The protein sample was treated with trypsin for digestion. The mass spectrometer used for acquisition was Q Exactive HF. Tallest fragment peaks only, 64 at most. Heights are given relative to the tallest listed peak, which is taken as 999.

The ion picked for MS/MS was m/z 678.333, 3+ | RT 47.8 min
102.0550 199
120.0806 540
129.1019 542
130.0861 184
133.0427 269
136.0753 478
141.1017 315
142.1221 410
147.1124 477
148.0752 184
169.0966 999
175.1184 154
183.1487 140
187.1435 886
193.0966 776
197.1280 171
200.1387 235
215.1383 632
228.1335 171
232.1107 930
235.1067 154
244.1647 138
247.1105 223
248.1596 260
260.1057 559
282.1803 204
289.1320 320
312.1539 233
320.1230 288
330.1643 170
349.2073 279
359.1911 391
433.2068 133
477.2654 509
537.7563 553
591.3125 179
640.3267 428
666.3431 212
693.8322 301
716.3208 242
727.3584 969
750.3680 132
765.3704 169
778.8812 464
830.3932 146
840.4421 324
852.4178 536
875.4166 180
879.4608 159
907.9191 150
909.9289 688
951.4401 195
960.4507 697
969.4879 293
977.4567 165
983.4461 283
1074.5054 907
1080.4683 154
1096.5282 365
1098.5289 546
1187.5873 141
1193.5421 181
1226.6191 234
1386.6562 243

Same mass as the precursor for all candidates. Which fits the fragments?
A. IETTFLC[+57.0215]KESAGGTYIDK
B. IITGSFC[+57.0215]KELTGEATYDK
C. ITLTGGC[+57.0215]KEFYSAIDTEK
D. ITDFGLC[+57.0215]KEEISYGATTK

ITDFGLC[+57.0215]KEEISYGATTK (D).

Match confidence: very high, 99%
Ions assigned: 102.0550 [imm. E] | 120.0806 [imm. F] | 129.1019 [y(1)-H2O] | 130.0861 [y(1)-NH3] | 133.0427 [imm. C(cam)] | 136.0753 [imm. Y] | 147.1124 [y(1)] | 187.1435 [a(2)] | 197.1280 [b(2)-H2O] | 215.1383 [b(2)] | 248.1596 [y(2)] | 289.1320 [int. C[+57.0215]K] | 312.1539 [b(3)-H2O] | 320.1230 [int. DFG] | 330.1643 [b(3)] | 349.2073 [y(3)] | 433.2068 [int. DFGL] | 477.2654 [y(5)] | 640.3267 [y(6)] | 693.8322 [y(12)^2] | 727.3584 [y(7)] | 750.3680 [y(13)^2] | 840.4421 [y(8)] | 852.4178 [y(15)^2] | 909.9289 [y(16)^2] | 951.4401 [y(17)-H2O^2] | 960.4507 [y(17)^2] | 969.4879 [y(9)] | 1098.5289 [y(10)] | 1193.5421 [b(10)] | 1226.6191 [y(11)] | 1386.6562 [y(12)]